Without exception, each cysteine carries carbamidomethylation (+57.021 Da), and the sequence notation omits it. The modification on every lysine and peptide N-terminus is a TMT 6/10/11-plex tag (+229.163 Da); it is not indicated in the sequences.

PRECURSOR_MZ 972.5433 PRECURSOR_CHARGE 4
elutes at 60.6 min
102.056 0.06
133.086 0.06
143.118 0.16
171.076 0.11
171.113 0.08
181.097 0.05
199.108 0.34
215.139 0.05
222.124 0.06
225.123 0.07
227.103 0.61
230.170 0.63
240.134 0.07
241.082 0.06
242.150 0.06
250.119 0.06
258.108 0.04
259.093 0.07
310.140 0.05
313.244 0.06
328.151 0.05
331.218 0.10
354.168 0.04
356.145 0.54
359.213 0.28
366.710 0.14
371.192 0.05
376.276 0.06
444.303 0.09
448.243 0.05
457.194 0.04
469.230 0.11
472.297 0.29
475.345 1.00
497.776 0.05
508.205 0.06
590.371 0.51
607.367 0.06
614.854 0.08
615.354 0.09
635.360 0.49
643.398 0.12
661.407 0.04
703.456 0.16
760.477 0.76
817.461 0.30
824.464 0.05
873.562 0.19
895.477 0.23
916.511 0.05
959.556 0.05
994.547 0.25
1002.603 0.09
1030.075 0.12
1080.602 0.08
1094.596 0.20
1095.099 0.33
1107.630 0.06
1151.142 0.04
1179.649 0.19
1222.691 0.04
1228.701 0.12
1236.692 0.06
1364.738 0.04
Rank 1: EIYPYVIQELRPTLNELGISTPEELGLDKV
Assignment confidence: 99%
Modified residues: only the fixed ones
Chemical formula: C172[13C]8H290N38[15N]2O54
Precursor error: +1.4 ppm
Intensity explained: 88%
Bond coverage: 20 of 29
Fragment matches:
102.056 0.06 "imm(E)"
133.086 0.06 "unassigned"
143.118 0.16 "internal-LG-CO"
171.076 0.11 "unassigned"
171.113 0.08 "internal-LG"
181.097 0.05 "internal-PT-H2O"
199.108 0.34 "internal-PT"
215.139 0.05 "internal-TL"
222.124 0.06 "unassigned"
225.123 0.07 "unassigned"
227.103 0.61 "internal-PE"
230.170 0.63 "cleaved tag"
240.134 0.07 "unassigned"
241.082 0.06 "internal-EE-H2O"
242.150 0.06 "internal-IQ"
250.119 0.06 "unassigned"
258.108 0.04 "internal-QE"
259.093 0.07 "internal-EE"
310.140 0.05 "internal-TPE-H2O"
313.244 0.06 "unassigned"
328.151 0.05 "internal-TPE"
331.218 0.10 "a1"
354.168 0.04 "unassigned"
356.145 0.54 "internal-PEE"
359.213 0.28 "b1"
366.710 0.14 "unassigned"
371.192 0.05 "internal-IQE"
376.276 0.06 "unassigned"
444.303 0.09 "a2"
448.243 0.05 "unassigned"
457.194 0.04 "internal-TPEE"
469.230 0.11 "internal-PEEL"
472.297 0.29 "b2"
475.345 1.00 "y2"
497.776 0.05 "unassigned"
508.205 0.06 "unassigned"
590.371 0.51 "y3"
607.367 0.06 "a3"
614.854 0.08 "y9²⁺"
615.354 0.09 "y9²⁺ iso1"
635.360 0.49 "b3"
643.398 0.12 "internal-GLDK"
661.407 0.04 "unassigned"
703.456 0.16 "y4"
760.477 0.76 "y5"
817.461 0.30 "b11²⁺"
824.464 0.05 "unassigned"
873.562 0.19 "y6"
895.477 0.23 "b5"
916.511 0.05 "b13²⁺"
959.556 0.05 "unassigned"
994.547 0.25 "b6"
1002.603 0.09 "y7"
1030.075 0.12 "b15²⁺"
1080.602 0.08 "unassigned"
1094.596 0.20 "b16²⁺"
1095.099 0.33 "b16²⁺ iso1"
1107.630 0.06 "b7"
1151.142 0.04 "b17²⁺"
1179.649 0.19 "b18²⁺"
1222.691 0.04 "unassigned"
1228.701 0.12 "y9"
1236.692 0.06 "unassigned"
1364.738 0.04 "b9"

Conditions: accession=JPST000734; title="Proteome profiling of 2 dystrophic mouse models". The sample material stems from Mus musculus. Recorded for this sample: strain: C57BL/6 background; material: tibialis anterior muscle; health: mixed: healthy and Duchenne muscular dystrophy models; multiplexed genotypes: wild type, mdx, mdx52 (3 mice each); fraction: IEF fraction 26. The digestion used trypsin. The measurements used Q Exactive as the mass spectrometer and HCD for fragmentation.